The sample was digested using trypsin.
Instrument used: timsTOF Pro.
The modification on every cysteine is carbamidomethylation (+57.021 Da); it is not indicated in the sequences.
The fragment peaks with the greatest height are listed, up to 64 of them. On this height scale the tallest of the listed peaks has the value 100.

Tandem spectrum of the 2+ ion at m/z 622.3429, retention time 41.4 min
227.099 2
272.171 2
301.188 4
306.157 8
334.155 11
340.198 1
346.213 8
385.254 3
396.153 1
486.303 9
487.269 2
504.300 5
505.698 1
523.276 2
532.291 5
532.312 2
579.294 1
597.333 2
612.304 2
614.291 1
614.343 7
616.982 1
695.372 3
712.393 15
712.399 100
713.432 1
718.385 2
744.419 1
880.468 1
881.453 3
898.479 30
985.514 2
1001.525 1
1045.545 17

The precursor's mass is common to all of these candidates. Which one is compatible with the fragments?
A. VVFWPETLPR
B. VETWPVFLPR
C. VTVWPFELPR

A.

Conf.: confident
What each peak is: 272.171 y2, 306.157 int(FW-CO), 334.155 int(FW), 346.213 b3, 385.254 y3, 486.303 y4, 504.300 a4, 523.276 y8(2+), 532.291 b4, 597.333 y5-H2O, 695.372 y6-NH3, 712.399 y6, 880.468 y7-H2O, 881.453 y7-NH3, 898.479 y7, 1045.545 y8